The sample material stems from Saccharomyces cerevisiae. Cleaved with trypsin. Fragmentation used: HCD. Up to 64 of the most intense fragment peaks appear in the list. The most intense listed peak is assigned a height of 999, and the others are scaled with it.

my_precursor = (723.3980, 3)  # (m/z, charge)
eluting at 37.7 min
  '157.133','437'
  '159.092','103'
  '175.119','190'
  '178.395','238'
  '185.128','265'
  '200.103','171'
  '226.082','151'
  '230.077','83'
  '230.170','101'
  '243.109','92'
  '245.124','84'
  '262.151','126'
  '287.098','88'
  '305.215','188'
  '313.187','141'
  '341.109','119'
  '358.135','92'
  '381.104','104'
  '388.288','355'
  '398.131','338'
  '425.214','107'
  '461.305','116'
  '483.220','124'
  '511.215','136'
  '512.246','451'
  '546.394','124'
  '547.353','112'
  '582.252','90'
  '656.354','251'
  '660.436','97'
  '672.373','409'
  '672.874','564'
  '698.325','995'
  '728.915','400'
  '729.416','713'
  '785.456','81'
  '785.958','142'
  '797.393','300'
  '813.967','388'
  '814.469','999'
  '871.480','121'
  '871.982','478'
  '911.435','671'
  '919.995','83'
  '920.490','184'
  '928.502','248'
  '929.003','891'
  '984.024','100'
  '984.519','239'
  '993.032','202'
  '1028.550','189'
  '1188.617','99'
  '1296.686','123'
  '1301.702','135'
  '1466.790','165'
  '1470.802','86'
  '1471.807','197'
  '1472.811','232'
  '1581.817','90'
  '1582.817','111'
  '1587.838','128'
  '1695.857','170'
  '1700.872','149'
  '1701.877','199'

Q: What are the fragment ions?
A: y(1) +R (175.119), y(2) +S (262.151), y(3) +Y (425.214), y(4) +S (512.246), y(5) +W (698.325), y(6) +V (797.393), y(7) +N (911.435), y(8)(2+) +K[TMTpro] (672.373), y(9)(2+) +L (728.915), y(10)(2+) +L (785.456), y(11)(2+) +G (813.967), y(12)(2+) +D (871.480), y(13)(2+) +N (928.502), b(2) +LA (185.128), b(3) +Q (313.187), y(2)-NH3 (245.124), y(13)-NH3(2+) (919.995), y(14)-NH3(2+) (984.024), b(6)-NH3 (582.252), a(2) (157.133), internal-NDG (287.098), internal-QND (358.135), internal-LK[TMTpro]N (660.436), imm W (159.092), whole tag (305.215), y(8)(2+) iso1 (672.874), y(10)(2+) iso1 (785.958)

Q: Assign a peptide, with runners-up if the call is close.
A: LAQNDGLLK[TMTpro]NVWSYSR
Probability correct: 0.99